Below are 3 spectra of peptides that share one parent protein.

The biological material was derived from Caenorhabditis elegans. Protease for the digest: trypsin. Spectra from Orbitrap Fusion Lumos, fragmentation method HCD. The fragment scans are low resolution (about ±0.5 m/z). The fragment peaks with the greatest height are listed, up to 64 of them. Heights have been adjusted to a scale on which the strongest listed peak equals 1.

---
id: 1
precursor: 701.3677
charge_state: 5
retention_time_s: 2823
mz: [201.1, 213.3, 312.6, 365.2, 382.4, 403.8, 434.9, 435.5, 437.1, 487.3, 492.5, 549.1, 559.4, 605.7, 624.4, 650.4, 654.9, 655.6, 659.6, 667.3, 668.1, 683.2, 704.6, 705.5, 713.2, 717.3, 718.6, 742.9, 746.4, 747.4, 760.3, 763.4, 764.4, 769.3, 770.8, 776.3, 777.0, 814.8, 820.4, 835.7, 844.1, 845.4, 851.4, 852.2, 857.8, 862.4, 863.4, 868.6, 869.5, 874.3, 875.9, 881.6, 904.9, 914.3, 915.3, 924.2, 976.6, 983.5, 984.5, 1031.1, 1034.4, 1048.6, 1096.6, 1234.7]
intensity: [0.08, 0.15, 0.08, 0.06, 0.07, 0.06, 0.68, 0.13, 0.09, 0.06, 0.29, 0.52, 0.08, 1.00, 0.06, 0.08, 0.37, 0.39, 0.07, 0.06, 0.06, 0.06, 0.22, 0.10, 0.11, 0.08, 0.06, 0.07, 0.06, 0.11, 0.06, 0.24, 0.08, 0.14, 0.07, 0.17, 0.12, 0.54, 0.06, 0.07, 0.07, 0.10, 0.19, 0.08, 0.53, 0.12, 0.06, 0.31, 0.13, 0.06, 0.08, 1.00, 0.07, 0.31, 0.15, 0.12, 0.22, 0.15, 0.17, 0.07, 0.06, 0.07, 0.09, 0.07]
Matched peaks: {"487.3": "y4+", "624.4": "y5+", "868.6": "y7+", "434.9": "y7++", "983.5": "y8+", "492.5": "y8++", "1096.6": "y9+", "549.1": "y9++", "605.7": "y10++", "654.9": "y11++", "704.6": "y12++", "769.3": "y13++", "924.2": "y15++", "747.4": "y18+++", "776.3": "y19+++", "814.8": "y20+++", "857.8": "y21+++", "881.6": "y22+++", "914.3": "y23+++", "976.6": "y24+++", "213.3": "b2+", "763.4": "b6+", "862.4": "b7+", "1048.6": "b17++", "559.4": "b5-H2O+", "746.4": "b6-NH3+", "845.4": "b7-NH3+", "764.4": "b6+ iso1", "863.4": "b7+ iso1", "869.5": "y7+ iso1"}
Best candidate: VLNSYWVAEDSTYKFYEVVLIDPFHKAIR (prob. 99%)

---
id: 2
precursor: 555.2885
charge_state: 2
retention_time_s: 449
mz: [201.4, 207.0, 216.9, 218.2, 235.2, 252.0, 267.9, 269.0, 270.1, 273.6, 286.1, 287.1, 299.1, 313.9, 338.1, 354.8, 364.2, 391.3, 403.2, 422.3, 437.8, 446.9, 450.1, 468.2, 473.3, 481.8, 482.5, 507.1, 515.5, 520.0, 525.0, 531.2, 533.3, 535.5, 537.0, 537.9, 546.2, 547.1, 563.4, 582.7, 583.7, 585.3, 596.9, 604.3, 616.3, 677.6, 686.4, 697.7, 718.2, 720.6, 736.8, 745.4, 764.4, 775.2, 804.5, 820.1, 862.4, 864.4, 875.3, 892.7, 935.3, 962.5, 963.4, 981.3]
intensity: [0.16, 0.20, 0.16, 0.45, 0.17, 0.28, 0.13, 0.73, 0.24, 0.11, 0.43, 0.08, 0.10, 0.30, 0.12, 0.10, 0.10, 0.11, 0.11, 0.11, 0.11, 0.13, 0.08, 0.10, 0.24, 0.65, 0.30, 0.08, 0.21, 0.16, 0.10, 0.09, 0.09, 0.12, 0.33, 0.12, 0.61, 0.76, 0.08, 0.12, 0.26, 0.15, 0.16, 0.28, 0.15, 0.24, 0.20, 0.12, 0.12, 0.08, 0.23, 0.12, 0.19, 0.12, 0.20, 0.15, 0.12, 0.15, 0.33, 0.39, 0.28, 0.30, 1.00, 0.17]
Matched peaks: {"218.2": "y2+", "804.5": "y8+", "875.3": "y9+", "962.5": "y10+", "481.8": "y10++", "235.2": "b2+", "563.4": "b5+", "764.4": "b8+", "963.4": "b10+", "207.0": "a2+", "546.2": "precursor-H2O++"}
Best candidate: FSATRGGSQAK (prob. 99%)

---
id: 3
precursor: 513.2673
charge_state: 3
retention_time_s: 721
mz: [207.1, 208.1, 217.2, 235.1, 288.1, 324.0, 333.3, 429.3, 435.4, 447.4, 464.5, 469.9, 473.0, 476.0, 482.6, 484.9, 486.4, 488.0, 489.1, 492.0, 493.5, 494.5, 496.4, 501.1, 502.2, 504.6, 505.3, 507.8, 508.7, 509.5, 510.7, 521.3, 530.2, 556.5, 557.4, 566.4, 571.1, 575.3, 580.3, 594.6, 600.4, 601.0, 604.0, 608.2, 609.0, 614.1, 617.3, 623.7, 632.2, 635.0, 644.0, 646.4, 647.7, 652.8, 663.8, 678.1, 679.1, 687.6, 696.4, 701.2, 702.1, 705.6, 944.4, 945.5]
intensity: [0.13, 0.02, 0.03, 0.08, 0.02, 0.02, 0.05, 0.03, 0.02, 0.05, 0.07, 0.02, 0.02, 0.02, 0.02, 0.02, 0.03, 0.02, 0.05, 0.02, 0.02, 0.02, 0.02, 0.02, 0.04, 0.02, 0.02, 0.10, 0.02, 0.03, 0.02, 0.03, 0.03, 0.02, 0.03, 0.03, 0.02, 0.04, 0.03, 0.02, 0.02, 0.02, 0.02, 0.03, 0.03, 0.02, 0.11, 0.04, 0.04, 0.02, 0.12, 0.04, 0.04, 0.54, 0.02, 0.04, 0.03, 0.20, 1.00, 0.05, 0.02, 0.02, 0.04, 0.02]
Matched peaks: {"333.3": "y2+", "575.3": "y4+", "646.4": "y5+", "566.4": "y10++", "617.3": "y11++", "652.8": "y12++", "235.1": "b2+", "644.0": "y12-NH3++", "217.2": "b2-H2O+", "207.1": "a2+", "687.6": "b13-H2O++ or y13-NH3++"}
Best candidate: FSATRGGSQAKNWK (prob. 99%)

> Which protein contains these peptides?
Large ribosomal subunit protein eL15 (rpl-15, P91374).

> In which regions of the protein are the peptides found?
VLNSYWVAEDSTYKFYEVVLIDPFHKAIR (115-143), FSATRGGSQAK (180-190), FSATRGGSQAKNWK (180-193).

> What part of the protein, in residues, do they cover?
43 of 204 residues covered (21%).